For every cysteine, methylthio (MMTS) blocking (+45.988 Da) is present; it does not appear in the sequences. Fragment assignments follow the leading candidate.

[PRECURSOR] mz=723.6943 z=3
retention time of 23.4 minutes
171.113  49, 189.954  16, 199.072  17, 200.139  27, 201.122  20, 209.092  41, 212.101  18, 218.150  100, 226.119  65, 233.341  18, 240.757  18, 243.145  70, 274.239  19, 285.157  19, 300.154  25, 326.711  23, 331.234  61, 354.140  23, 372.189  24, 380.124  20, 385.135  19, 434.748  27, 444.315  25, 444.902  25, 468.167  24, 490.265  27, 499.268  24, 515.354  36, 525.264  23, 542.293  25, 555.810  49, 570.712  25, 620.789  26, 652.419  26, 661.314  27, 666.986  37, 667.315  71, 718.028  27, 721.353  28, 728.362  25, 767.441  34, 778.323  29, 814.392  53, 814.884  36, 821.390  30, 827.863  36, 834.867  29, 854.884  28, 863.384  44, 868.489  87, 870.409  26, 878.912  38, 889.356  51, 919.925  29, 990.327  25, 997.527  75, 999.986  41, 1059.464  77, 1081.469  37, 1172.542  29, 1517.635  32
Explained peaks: y2 +AK = 218.150, y3 +I = 331.234, y4 +I = 444.315, y5 +A = 515.354, y6 +H = 652.419, y6 2+ = 326.711, y7 +D = 767.441, y8 +T = 868.489, y8 2+ = 434.748, y9 +E = 997.527, y9 2+ = 499.268, y10 2+ +L = 555.810, y13 2+ +SED = 721.353, y15 2+ +GE = 814.392, y16 2+ +E = 878.912, y18 2+ +NK = 999.986, b2 +AV = 171.113, b3 +N = 285.157, b5 +KE = 542.293, b7 +GE = 728.362, b10 +SED = 1059.464, b11 +L = 1172.542, b15 2+ = 827.863, b16 2+ +A = 863.384, b17 2+ +I = 919.925, y2-H2O = 200.139, y2-NH3 = 201.122, y9-H2O 2+ = 490.265, y16-NH3 2+ = 870.409, b5-NH3 = 525.264, NK internal = 243.145, TDH internal = 354.140, NKE internal = 372.189
Leading candidate: AVNKEGESEDLETDHAIIAK (confidence 99%)
Modified residues: none; Chemical formula: C91H149N25O36; Theoretical neutral mass: 2168.0597 Da; Share of listed intensity explained: 61%; Backbone bonds with an ion: 14 of 19; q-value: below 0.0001; Protein: LOW QUALITY PROTEIN: twitchin-like (LOC103512392, A0A3Q0IZK0); Residues: 3091-3110; Organism: Diaphorina citri; Neutral mass: 2168.061 Da

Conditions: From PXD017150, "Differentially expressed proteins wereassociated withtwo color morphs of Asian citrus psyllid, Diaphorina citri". In terms of species, the sample is from Diaphorina citri. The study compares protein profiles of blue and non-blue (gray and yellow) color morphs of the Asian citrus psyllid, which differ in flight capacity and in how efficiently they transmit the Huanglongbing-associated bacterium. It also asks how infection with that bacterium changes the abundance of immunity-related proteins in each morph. The digesting enzyme was trypsin. The data come from Q Exactive.